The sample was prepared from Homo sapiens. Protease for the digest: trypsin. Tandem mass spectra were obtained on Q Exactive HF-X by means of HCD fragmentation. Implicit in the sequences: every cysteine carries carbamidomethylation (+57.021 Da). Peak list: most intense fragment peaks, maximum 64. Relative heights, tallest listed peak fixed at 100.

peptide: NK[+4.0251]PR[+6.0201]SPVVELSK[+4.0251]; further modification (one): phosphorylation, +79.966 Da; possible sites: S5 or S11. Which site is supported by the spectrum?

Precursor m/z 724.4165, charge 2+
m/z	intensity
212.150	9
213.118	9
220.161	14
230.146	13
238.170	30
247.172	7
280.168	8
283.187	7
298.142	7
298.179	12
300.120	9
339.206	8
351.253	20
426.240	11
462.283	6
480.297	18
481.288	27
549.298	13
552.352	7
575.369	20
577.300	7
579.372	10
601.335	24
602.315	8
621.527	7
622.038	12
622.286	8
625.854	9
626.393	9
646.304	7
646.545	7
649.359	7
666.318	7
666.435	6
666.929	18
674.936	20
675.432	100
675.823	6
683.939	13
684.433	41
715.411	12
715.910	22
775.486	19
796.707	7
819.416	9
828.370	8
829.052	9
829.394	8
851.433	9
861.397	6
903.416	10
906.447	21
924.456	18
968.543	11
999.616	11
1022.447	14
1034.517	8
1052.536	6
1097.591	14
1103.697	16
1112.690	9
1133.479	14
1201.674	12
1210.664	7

A modification at S5 accounts for y2 at 238.170, y3 at 351.253 and y7 at 775.486, whereas one at S11 does not. NK[+4.0251]PR[+6.0201]S[+79.9663]PVVELSK[+4.0251], modified at S5.

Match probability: 99%
Fragment ions: 238.170 y2, 351.253 y3, 480.297 y4, 579.372 y5, 775.486 y7, 1201.674 y10, 601.335 y10^2+, 247.172 b2, 968.543 b8, 1097.591 b9, 549.298 b9^2+, 1210.664 b10, 649.359 b11^2+, 220.161 y2-18, 462.283 y4-18, 924.456 y8-18, 1103.697 y10-98, 552.352 y10-98^2+, 230.146 b2-17, 575.369 b5-98, 426.240 b7-18^2+, 999.616 b9-98, 1112.690 b10-98, 675.432 p-98^2+, 715.411 p-18^2+, 715.910 p-17^2+